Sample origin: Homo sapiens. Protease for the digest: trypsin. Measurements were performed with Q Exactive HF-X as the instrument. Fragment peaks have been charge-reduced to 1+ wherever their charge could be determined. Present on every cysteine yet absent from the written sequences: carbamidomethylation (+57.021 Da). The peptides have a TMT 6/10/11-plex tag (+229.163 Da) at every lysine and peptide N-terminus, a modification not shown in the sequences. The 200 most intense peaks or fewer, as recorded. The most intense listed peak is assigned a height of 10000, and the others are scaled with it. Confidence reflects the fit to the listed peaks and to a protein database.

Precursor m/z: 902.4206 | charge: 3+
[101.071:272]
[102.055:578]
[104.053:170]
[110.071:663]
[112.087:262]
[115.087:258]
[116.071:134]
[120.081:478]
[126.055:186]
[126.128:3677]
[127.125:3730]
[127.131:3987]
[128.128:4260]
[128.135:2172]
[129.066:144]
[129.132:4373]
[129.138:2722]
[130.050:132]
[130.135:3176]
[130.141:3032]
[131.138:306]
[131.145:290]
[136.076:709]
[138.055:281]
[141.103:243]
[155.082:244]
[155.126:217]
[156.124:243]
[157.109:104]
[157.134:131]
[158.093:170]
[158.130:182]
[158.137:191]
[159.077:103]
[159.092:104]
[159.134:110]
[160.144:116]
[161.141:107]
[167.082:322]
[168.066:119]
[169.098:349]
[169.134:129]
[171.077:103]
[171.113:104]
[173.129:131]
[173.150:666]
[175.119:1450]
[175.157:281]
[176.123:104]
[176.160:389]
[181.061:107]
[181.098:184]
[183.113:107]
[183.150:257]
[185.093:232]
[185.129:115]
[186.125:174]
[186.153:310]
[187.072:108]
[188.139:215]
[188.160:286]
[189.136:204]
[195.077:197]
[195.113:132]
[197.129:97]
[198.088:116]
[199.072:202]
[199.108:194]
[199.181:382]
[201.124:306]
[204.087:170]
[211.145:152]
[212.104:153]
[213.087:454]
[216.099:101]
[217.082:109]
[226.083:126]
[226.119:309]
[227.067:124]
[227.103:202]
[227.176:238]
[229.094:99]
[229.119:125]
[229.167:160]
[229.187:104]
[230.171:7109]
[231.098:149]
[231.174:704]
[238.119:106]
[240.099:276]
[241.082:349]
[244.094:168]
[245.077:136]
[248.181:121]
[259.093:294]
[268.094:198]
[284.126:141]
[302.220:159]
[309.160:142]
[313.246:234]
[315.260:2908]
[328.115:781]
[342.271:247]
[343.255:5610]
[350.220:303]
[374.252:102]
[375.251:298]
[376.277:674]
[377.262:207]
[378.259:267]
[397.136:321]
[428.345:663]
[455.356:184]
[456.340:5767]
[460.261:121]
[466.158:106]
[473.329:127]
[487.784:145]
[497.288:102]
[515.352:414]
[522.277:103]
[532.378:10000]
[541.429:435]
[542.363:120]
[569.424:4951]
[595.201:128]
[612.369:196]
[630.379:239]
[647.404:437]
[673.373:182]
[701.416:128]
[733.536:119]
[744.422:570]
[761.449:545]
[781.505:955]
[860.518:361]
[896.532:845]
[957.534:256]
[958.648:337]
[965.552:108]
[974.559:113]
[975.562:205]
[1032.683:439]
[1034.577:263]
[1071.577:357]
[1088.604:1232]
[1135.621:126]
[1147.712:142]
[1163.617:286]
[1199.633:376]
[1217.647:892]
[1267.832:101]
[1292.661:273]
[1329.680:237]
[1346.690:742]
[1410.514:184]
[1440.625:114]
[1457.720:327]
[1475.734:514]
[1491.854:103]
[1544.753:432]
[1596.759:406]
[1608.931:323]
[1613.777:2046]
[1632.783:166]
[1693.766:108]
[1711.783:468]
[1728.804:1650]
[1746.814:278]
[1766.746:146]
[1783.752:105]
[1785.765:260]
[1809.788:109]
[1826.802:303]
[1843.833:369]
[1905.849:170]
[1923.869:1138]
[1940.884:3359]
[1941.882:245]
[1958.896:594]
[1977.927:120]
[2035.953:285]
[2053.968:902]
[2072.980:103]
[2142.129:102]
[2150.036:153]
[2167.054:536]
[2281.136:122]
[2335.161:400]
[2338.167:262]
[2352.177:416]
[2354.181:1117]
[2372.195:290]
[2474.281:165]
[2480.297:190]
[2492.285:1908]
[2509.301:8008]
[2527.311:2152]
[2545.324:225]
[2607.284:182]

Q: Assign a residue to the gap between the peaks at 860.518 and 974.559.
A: Taking the difference yields 114.041, in agreement with asparagine (N), residue mass 114.043.

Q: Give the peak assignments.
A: y1+ +R = 175.119 | y2+ +K = 532.378 | y3+ +D = 647.404 | y4+ +N = 761.449 | y5+ +V = 860.518 | y6+ +N = 974.559 | y6++ = 487.784 | y7+ +N = 1088.604 | y8+ +E = 1217.647 | y9+ +E = 1346.690 | y10+ +E = 1475.734 | b1+ +I = 343.255 | b2+ +I = 456.340 | b3+ +L = 569.424 | b5+ +PD = 781.505 | b6+ +D = 896.532 | y1-H2O+ = 157.109 | y1-NH3+ = 158.093 | y2-NH3+ = 515.352 | y3-NH3+ = 630.379 | y4-NH3+ = 744.422 | y6-NH3+ = 957.534 | y7-NH3+ = 1071.577 | y8-H2O+ = 1199.633 | y10-H2O+ = 1457.720 | y11-H3PO4+ = 1544.753 | b7-H3PO4+ = 965.552 | a1+ = 315.260 | a2+ = 428.345 | a3+ = 541.429 | LP-CO internal = 183.150 | PD-CO internal = 185.093 | IL-CO internal = 199.181 | LP internal = 211.145 | PD internal = 213.087 | EN-CO internal = 216.099 | EN-H2O internal = 226.083 | IL internal = 227.176 | NN internal = 229.094 | EE-CO internal = 231.098 | EE-H2O internal = 241.082 | EN internal = 244.094 | EE internal = 259.093 | PDD internal = 328.115 | E immonium = 102.055 | R-NH3 immonium = 112.087 | tag ion = 230.171 | reporter = 126.128 | reporter = 127.125 | reporter = 127.131 | reporter = 128.128 | reporter = 128.135 | reporter = 129.132 | reporter = 129.138 | reporter = 130.135 | reporter = 130.141 | reporter = 131.138 | reporter = 131.145 | y1+ iso1 = 176.123 | tag ion iso1 = 231.174

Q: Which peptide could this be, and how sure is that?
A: IILPDDS(ph)S(ph)EEENNVNDKR
Confidence in the match: secure, 99%

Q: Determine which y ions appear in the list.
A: y1, y2, y3, y4, y5, y6, y7, y8, y9 and y10.